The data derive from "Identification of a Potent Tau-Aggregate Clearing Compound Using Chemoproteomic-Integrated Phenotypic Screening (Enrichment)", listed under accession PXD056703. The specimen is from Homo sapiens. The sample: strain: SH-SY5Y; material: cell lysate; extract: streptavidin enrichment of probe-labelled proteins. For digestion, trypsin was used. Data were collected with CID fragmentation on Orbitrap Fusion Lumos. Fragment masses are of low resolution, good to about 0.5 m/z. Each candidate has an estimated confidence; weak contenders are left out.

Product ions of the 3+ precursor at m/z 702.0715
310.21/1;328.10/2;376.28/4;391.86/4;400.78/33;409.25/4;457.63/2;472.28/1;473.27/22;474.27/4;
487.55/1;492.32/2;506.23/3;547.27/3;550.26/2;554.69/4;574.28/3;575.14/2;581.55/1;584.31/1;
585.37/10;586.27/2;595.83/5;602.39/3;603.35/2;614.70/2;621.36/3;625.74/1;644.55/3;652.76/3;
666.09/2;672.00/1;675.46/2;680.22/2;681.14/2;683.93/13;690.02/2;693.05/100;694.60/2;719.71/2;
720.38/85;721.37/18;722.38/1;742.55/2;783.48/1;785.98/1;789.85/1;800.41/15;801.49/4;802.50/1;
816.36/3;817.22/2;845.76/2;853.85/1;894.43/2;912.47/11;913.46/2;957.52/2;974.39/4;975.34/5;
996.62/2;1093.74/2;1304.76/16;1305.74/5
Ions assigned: y1 at 376.28, b9^2 at 409.25, y2 at 473.27, y2 isotope at 474.27, b11^2 at 506.23, y8^2 at 547.27, y3-NH3 at 585.37, y3-NH3 isotope at 586.27, y9^2 at 595.83, y3 at 602.39, b7 at 621.36, y11-H2O^2 at 683.93, y11^2 at 693.05, b8 at 720.38, b8 isotope at 721.37, y12^2 at 742.55, y5 at 800.41, y5 isotope at 801.49, b17^2 at 816.36, y7 at 996.62, b14 at 1304.76, b14 isotope at 1305.74
Interpretation: PAGPVQAVPPPPPVPTEPK[+229.1629]
Estimated confidence: very high, 99%
Mods: a TMT 6/10/11-plex tag on K19
Intensity explained: 73%
Cleavages seen: 10 of 18
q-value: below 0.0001
Organism: Homo sapiens
Residues whose order the peaks leave open: P1-A7, P13-V14, P15-T16